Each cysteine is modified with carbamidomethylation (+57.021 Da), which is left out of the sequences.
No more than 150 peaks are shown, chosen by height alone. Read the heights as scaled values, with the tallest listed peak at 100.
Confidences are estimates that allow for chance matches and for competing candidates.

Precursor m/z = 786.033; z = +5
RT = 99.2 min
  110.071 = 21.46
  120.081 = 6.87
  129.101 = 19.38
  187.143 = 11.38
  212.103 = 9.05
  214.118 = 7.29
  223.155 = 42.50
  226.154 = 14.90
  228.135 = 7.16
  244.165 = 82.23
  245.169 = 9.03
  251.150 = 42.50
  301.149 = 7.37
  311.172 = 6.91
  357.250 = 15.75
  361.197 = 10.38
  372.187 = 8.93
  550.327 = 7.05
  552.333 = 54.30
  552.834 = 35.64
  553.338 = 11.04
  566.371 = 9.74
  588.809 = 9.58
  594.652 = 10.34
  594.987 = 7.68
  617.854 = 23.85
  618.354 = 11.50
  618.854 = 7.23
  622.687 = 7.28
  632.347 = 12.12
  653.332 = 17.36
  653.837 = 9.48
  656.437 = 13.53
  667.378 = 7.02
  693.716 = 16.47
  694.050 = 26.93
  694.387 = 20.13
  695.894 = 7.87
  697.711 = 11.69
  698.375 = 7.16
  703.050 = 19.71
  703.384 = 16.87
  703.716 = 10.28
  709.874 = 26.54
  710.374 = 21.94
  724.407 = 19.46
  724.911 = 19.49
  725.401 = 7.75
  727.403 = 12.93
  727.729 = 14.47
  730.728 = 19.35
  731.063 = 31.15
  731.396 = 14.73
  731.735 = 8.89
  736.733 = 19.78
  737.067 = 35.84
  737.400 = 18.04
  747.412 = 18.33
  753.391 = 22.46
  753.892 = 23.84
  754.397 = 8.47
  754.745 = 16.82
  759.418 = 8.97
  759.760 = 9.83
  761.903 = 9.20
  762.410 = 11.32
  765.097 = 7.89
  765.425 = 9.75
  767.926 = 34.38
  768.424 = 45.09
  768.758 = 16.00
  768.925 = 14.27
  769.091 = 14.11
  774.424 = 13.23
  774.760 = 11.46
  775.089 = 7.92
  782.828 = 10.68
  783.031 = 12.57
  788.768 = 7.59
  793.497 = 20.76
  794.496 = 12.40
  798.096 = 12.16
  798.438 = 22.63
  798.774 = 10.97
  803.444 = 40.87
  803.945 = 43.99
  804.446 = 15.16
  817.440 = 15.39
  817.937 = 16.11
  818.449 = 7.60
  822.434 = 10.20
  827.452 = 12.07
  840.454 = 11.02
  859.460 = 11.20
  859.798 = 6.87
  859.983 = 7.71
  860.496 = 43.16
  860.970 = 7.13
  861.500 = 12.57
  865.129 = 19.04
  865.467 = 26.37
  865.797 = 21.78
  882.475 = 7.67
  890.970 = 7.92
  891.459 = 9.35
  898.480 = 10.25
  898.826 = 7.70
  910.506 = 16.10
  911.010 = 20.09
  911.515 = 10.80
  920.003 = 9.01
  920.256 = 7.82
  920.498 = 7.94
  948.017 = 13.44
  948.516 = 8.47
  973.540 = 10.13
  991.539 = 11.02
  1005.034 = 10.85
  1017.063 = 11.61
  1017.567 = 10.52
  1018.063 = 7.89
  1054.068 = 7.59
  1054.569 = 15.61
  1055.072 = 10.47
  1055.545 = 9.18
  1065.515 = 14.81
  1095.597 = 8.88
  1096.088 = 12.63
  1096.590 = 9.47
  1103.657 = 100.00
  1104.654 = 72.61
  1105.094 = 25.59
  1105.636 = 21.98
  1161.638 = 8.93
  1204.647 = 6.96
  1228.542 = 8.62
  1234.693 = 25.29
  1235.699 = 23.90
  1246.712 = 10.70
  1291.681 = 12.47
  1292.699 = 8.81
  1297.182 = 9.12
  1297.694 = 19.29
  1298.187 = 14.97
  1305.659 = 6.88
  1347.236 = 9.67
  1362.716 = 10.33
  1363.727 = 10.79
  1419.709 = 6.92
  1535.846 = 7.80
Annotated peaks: y2 +PK (244.165) | y3 +L (357.250) | y6 +SVL (656.437) | y7 +H (793.497) | y10 +PNV (1103.657) | y10(2+) (552.333) | y11 +M (1234.693) | y11(2+) (617.854) | y12(2+) +V (667.378) | y13(2+) +G (695.894) | y14(2+) +G (724.407) | y15(2+) +S (767.926) | y16(2+) +A (803.444) | y17(2+) +I (859.983) | y18(2+) +T (910.506) | y21(2+) +GGV (1017.063) | y23(3+) +FL (765.097) | b2 +HI (251.150) | b10(2+) (588.809) | b11 +E (1305.659) | b11(2+) (653.332) | b12(2+) +L (709.874) | b13(2+) +S (753.391) | b14(2+) +K (817.440) | b15(2+) +F (890.970) | b19(2+) (1054.068) | b19(3+) (703.050) | b20(3+) +T (736.733) | b21(3+) +I (774.424) | b22(3+) +A (798.096) | b25(2+) +SGG (1297.182) | b25(3+) (865.129) | y1-H2O (129.101) | y2-H2O (226.154) | y15-NH3(2+) (759.418) | b3-H2O (361.197) | b20-H2O(2+) (1095.597) | a2 (223.155) | int. PN (212.103) | int. NV (214.118) | int. LGG (228.135) | int. SGGV (301.149) | int. PNV (311.172) | imm(H) (110.071) | imm(F) (120.081) | y2 13C (245.169) | y10(2+) 13C (552.834) | y10(2+) 13C2 (553.338) | y11(2+) 13C (618.354) | y11(2+) 13C2 (618.854) | b11(2+) 13C (653.837) | b19(3+) 13C (703.384) | b19(3+) 13C2 (703.716) | b12(2+) 13C (710.374) | y14(2+) 13C (724.911) | b20(3+) 13C (737.067) | b20(3+) 13C2 (737.400) | b13(2+) 13C (753.892) | b13(2+) 13C2 (754.397) | y23(3+) 13C (765.425) | y15(2+) 13C (768.424) | y15(2+) 13C2 (768.925) | b21(3+) 13C (774.760) | b21(3+) 13C2 (775.089) | y7 13C (794.496) | y16(2+) 13C (803.945) | y16(2+) 13C2 (804.446) | b14(2+) 13C (817.937) | b25(3+) 13C (865.467) | b25(3+) 13C2 (865.797) | y18(2+) 13C (911.010) | y18(2+) 13C2 (911.515) | y21(2+) 13C (1017.567) | y21(2+) 13C2 (1018.063) | b19(2+) 13C (1054.569) | b19(2+) 13C2 (1055.072) | y10 13C (1104.654) | y11 13C (1235.699) | b25(2+) 13C (1297.694) | b25(2+) 13C2 (1298.187)
Hits:
1) HIQLAVRNDEELSKFLGGVTIASGGVMPNVHSVLLPK: 0.99
PTMs: none | Calculated mass: 3925.1248 Da | Matched intensity: 65% | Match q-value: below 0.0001 | Protein's organism: Toxoplasma gondii | Observed mass: 3925.129 Da | Residues whose order the peaks leave open: H1-I2, Q3-E10, G17-V19, P28-V30, S32-L34, P36-K37

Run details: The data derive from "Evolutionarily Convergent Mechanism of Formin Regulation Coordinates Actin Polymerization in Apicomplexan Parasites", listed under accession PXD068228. The biological source of the sample is Toxoplasma gondii ME49. Conditions of this sample: strain: ME49; extract: in-gel tryptic digest. The peptides result from digestion with trypsin. Acquisition instrument: Orbitrap Eclipse.